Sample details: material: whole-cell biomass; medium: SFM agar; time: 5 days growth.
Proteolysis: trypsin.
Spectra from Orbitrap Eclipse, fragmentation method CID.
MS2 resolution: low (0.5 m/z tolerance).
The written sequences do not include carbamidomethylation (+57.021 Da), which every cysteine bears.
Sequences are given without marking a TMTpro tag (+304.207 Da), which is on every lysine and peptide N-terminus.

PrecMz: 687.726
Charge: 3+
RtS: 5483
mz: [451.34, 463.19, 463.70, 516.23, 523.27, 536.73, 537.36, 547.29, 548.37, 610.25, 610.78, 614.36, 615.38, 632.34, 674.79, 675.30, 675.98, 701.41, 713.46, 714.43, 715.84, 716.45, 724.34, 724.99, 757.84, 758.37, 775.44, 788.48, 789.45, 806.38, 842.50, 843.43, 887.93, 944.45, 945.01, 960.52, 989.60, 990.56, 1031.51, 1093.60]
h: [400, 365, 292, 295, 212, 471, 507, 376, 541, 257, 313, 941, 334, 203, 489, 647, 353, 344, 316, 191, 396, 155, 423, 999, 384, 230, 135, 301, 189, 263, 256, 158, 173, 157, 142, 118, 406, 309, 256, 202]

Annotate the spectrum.
451.34 is y1 | 614.36 is y2 | 713.46 is y3 | 842.50 is y4 | 989.60 is y5 | 701.41 is y8++ | 757.84 is y9++ | 547.29 is b2 | 788.48 is b4 | 463.19 is b5++ | 536.73 is b6++ | 610.78 is b7++ | 675.30 is b8++ | 724.34 is b9++ | 806.38 is b10++ | 632.34 is a3 | 615.38 is y2 13C | 714.43 is y3 13C | 789.45 is b4 13C | 843.43 is y4 13C | 990.56 is y5 13C

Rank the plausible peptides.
{"LEIQHFFEVYK": "99%"}

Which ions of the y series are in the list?
y1, y2, y3, y4, y5, y8 and y9.